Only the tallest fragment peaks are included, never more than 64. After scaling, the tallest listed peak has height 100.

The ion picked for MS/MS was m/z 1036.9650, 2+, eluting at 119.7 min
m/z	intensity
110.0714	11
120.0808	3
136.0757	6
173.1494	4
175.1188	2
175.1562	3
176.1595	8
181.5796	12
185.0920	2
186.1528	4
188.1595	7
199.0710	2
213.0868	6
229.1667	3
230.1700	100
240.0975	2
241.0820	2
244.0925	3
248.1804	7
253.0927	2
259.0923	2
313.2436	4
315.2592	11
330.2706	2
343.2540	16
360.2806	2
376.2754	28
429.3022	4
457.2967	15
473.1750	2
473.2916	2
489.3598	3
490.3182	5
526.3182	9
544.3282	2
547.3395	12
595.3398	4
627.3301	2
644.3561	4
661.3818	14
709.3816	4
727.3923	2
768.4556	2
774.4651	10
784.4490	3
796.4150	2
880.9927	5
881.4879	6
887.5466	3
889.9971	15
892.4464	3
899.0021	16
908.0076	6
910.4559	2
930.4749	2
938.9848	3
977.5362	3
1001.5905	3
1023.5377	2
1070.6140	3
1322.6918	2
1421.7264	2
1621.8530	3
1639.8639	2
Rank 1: (tmt)-LNS(ph)S(ph)NS(ph)NIINGNK(tmt) (confidence 90%)
Monoisotopic mass: 2071.9148 Da
Precursor error: +0.3 ppm
Intensity explained: 54%
Measured neutral mass: 2071.915 Da
Order not fixed by the main ion series: S3-S6
Labelled peaks: 230.1700 cleaved tag, 315.2592 a1, 343.2540 b1, 376.2754 y1, 429.3022 a2, 457.2967 b2, 473.2916 y2-NH3, 490.3182 y2, 526.3182 b3-H3PO4, 547.3395 y3, 644.3561 y4-NH3, 661.3818 y4, 774.4651 y5, 887.5466 y6, 1001.5905 y7, 1070.6140 y8-H3PO4

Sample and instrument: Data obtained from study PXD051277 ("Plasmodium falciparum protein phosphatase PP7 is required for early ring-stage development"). The sample was sourced from Plasmodium falciparum 3D7. Sample conditions: strain: 3D7 DiCre PP7-HA:loxP; material: schizonts (saponin-lysed parasite pellet); medium: RPMI 1640 with Albumax II in human erythrocytes; extract: SMOAC phosphopeptide enrichment, basic reversed-phase fractionation; tmt channels: vehicle (DMSO) vs rapamycin-induced PP7 disruption, 5 each; fraction: fraction 4. Proteins were subjected to digestion with trypsin. The instrument in this experiment was Orbitrap Eclipse; ions were fragmented by HCD.